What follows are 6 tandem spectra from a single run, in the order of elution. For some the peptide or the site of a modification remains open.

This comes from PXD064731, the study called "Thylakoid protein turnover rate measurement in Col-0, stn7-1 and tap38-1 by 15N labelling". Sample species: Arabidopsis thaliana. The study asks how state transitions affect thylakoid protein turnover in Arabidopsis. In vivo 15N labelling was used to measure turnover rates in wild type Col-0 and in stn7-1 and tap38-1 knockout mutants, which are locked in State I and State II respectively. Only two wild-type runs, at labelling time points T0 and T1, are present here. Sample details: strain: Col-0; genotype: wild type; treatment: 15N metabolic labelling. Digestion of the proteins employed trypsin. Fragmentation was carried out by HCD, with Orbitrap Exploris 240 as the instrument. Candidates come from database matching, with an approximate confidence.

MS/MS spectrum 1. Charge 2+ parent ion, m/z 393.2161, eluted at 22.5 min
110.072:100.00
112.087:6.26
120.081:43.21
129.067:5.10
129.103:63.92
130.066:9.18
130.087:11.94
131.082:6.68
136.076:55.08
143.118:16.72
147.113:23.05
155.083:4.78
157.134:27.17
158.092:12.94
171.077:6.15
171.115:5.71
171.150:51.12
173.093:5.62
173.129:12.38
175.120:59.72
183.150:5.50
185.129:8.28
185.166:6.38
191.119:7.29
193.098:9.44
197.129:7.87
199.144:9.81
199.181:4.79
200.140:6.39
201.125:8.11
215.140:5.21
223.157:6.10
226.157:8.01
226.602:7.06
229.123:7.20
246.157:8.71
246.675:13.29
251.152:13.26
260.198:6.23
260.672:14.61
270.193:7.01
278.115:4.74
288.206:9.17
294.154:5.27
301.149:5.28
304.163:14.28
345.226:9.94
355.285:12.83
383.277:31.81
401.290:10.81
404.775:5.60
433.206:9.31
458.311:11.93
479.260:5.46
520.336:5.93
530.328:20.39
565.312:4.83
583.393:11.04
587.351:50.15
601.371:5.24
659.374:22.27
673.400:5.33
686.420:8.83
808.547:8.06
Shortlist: unknown
Precursor neutral mass: 784.418 Da

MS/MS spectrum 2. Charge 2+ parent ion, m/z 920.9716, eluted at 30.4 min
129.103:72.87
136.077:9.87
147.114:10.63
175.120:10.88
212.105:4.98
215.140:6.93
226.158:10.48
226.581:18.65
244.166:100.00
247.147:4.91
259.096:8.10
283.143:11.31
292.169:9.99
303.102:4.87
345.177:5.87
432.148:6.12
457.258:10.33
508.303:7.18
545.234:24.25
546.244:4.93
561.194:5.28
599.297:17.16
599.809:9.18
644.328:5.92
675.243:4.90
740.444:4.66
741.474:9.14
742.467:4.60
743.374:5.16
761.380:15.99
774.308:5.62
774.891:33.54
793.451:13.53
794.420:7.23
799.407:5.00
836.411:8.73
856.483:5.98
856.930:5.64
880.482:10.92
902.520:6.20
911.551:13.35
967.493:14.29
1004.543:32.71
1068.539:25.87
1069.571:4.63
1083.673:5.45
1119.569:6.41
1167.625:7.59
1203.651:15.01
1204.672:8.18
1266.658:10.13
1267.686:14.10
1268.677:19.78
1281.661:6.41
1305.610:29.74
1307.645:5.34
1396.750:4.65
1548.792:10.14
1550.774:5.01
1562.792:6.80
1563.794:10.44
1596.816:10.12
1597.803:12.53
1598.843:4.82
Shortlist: not identified
Precursor neutral mass: 1839.929 Da

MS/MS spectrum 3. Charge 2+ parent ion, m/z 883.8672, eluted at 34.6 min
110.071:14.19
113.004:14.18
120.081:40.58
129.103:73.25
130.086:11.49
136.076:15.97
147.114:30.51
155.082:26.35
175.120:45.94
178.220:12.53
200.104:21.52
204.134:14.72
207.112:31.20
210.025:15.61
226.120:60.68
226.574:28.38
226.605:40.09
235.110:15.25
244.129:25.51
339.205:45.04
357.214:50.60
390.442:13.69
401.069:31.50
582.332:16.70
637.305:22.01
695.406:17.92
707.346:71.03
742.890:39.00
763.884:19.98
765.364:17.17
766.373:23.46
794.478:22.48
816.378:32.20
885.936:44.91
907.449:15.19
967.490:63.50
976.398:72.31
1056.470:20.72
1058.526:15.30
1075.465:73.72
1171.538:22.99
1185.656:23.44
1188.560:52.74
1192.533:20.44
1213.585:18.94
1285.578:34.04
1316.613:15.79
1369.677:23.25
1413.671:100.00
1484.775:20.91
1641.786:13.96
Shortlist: unassigned
Precursor neutral mass: 1765.720 Da

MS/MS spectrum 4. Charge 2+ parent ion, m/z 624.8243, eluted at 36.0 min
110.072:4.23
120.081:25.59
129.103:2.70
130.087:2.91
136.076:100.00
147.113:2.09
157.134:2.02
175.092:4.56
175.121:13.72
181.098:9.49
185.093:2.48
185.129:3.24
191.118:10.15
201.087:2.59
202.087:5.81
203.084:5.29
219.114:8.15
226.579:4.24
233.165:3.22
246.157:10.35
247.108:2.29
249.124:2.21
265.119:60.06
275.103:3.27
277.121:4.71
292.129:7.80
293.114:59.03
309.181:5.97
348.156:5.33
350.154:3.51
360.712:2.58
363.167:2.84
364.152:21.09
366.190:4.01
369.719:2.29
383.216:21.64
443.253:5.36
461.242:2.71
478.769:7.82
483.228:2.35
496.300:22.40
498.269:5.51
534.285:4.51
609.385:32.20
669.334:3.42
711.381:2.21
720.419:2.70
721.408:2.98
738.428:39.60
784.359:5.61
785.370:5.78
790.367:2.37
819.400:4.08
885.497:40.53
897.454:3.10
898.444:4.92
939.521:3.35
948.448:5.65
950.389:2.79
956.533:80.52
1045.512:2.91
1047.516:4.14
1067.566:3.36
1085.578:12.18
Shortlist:
  YEAPANSGRKR (confidence 35%)
Precursor neutral mass: 1247.634 Da
Ions assigned: immonium Y (136.076), y1 (175.121), int EA (201.087), a2 (265.119), b2-H2O (275.103), b2 (293.114), b3 (364.152), y8^2 (443.253), y9^2 (478.769), y10-H2O^2 (534.285), y8 (885.497), y9-NH3 (939.521), y9 (956.533), y10-H2O (1067.566), y10 (1085.578)
Probably mixed in: MAFLDGNPPER (2+), giving b2 (203.084), b3 (350.154), y4 (498.269), y6 (669.334), y7 (784.359)

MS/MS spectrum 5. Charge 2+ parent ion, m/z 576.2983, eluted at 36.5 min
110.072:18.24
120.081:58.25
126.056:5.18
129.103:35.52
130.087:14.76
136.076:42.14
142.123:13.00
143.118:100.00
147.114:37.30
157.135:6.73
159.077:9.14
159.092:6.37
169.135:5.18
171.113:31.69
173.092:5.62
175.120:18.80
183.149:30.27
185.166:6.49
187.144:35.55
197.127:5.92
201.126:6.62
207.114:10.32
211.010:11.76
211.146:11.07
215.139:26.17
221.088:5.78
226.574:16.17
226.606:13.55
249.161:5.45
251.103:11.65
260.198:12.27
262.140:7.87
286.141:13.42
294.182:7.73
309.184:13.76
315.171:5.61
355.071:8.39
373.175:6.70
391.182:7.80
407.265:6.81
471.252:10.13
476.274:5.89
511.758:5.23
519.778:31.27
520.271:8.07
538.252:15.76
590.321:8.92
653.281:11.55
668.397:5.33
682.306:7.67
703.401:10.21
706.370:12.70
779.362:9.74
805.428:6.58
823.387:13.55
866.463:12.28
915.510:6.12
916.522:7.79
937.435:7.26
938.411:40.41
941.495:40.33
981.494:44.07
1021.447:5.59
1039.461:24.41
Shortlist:
  AVDYLNSLEK (confidence 85%)
Precursor neutral mass: 1150.582 Da
Ions assigned: y1-H2O (129.103), y1-NH3 (130.087), immonium Y (136.076), a2 (143.118), y1 (147.114), b2 (171.113), b3 (286.141), y4 (476.274), y5 (590.321), y6 (703.401), y7 (866.463), y8 (981.494)

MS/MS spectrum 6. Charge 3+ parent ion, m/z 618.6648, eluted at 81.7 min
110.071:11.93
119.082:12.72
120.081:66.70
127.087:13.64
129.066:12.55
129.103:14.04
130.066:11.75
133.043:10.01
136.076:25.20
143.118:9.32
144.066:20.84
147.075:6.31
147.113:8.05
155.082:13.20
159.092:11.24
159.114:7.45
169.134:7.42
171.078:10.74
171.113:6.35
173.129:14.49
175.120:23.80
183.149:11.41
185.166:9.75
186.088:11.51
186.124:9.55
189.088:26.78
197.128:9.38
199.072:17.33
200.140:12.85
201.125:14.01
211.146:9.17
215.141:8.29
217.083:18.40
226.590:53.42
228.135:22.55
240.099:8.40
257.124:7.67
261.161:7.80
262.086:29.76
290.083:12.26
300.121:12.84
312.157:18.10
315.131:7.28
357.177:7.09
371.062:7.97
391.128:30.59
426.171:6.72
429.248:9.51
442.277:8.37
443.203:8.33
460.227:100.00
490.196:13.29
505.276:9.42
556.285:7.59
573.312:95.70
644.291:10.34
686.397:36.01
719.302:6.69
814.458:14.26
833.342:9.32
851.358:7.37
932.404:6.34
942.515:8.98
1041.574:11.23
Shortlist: unassigned
Precursor neutral mass: 1852.973 Da